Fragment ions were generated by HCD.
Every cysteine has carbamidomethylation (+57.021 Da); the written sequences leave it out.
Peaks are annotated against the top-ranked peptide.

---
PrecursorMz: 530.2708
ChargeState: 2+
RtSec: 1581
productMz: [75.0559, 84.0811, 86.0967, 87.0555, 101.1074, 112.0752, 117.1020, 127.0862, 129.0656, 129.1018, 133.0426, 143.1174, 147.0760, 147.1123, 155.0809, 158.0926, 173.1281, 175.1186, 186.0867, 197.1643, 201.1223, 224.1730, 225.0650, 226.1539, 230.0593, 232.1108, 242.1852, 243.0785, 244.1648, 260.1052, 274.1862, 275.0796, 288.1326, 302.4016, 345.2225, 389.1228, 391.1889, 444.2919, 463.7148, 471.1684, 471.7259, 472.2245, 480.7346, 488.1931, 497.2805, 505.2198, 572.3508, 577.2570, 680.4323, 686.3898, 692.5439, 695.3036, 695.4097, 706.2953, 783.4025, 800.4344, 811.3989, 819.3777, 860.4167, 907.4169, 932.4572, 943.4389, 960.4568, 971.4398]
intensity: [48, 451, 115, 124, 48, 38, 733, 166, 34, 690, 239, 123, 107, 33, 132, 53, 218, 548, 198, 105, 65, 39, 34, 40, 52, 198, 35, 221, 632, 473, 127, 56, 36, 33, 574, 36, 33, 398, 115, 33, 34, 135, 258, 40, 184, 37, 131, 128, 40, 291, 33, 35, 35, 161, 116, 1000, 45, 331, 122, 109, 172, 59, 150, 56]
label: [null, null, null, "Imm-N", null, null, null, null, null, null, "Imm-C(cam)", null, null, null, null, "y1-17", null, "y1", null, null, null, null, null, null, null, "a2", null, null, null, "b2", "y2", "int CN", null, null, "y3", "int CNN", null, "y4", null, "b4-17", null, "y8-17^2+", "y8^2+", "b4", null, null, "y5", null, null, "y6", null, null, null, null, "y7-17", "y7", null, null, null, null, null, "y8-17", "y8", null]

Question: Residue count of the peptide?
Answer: Residue count: 9.

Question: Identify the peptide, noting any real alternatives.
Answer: {"VCNNQVAVR": "99%"}